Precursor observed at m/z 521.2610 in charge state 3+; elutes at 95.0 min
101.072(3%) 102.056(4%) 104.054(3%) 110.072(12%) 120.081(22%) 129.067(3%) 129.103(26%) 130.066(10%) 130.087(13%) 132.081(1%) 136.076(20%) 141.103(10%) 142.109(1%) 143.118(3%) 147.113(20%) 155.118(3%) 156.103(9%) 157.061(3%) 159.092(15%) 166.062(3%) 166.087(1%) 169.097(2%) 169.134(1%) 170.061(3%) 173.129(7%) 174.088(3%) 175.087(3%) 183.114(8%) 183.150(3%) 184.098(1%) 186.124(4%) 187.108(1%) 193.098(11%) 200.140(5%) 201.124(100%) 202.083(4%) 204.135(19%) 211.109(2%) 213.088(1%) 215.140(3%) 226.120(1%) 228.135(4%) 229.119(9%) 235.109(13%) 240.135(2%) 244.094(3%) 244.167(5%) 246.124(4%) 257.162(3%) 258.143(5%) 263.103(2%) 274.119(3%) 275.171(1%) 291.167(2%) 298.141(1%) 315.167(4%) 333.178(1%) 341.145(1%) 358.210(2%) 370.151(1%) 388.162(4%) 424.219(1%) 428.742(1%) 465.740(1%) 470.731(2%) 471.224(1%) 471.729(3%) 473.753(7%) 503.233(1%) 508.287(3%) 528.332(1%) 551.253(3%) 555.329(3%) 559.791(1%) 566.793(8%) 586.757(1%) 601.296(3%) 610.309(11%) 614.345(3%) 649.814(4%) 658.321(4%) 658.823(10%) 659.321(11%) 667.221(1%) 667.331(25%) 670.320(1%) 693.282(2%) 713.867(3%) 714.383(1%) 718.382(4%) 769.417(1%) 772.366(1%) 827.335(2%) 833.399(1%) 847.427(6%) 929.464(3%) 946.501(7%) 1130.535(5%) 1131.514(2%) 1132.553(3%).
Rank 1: DINSWVERQTEGK 0.99
Modified residues: none
Matched intensity: 58%
Backbone bonds with an ion: 9 of 12
Taxon: Homo sapiens
Marked peaks: 101.072 (imm. Q), 102.056 (imm. E), 129.103 (y1-H2O), 130.087 (y1-NH3), 147.113 (y1), 159.092 (imm. W), 174.088 (internal-NS-CO), 186.124 (y2-H2O), 187.108 (y2-NH3), 200.140 (internal-IN-CO), 201.124 (a2), 202.083 (internal-NS), 204.135 (y2), 211.109 (b2-H2O), 228.135 (internal-IN), 229.119 (b2), 246.124 (internal-SW-CO), 274.119 (internal-SW), 315.167 (a3), 333.178 (y3), 370.151 (internal-NSW-H2O), 388.162 (internal-NSW), 424.219 (y7(2+)), 473.753 (y8(2+)), 566.793 (y9(2+)), 610.309 (y10(2+)), 658.321 (y11-H2O(2+)), 658.823 (y11-NH3(2+)), 659.321 (y11-NH3(2+) M+1), 667.331 (y11(2+)), 718.382 (y6), 847.427 (y7), 929.464 (y8-NH3), 946.501 (y8)

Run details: Organism(s): Homo sapiens. Sample conditions: method: Q Exactive, LC-MS/MS. Peptides were generated by digestion with trypsin. Tandem mass spectra were obtained by HCD.